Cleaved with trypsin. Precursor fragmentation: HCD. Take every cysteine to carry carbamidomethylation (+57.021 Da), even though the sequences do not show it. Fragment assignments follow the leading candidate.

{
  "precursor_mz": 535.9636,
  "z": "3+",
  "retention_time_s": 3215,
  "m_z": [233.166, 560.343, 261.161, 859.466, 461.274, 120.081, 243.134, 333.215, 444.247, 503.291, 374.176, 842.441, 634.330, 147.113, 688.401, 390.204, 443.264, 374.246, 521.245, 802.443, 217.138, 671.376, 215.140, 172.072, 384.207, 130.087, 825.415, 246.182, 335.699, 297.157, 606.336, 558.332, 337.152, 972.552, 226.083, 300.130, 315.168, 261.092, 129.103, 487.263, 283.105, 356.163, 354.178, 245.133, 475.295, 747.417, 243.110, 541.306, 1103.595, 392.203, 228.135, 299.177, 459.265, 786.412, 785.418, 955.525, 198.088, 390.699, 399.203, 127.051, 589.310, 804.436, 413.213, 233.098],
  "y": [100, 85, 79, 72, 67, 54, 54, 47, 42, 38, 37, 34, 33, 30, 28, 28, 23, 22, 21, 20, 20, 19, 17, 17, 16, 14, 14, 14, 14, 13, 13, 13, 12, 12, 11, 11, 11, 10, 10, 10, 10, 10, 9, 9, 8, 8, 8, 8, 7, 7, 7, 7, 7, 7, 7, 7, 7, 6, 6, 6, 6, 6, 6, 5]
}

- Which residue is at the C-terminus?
  The residue is lysine (K).

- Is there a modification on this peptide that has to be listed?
  No, nothing to report.

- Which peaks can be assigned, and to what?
  - 147.113: y1
- 246.182: y2
- 333.215: y3
- 461.274: y4
- 560.343: y5
- 688.401: y6
- 802.443: y7
- 859.466: y8
- 972.552: y9
- 1103.595: y10
- 261.161: b2
- 374.246: b3
- 503.291: b4
- 634.330: b5
- 747.417: b6
- 804.436: b7
- 129.103: y1-H2O
- 130.087: y1-NH3
- 443.264: y4-H2O
- 444.247: y4-NH3
- 671.376: y6-NH3
- 335.699: y6-H2O^2+
- 785.418: y7-NH3
- 842.441: y8-NH3
- 955.525: y9-NH3
- 233.166: a2
- 475.295: a4
- 606.336: a5
- 172.072: int. GN
- 215.140: int. LE-CO
- 217.138: int. MI-CO
- 228.135: int. QV
- 233.098: int. EM-CO
- 243.110: int. NQ
- 243.134: int. LE
- 245.133: int. MI
- 261.092: int. EM
- 297.157: int. VQS-H2O
- 300.130: int. GNQ
- 315.168: int. VQS
- 356.163: int. LEM-H2O
- 374.176: int. LEM
- 390.204: int. FLE
- 399.203: int. GNQV
- 413.213: int. IGNQ
- 487.263: int. LEMI
- 521.245: int. FLEM
- 120.081: F immonium

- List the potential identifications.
  LFLEMIGNQVQSVK
Estimated confidence: very high, 99%
Also possible: -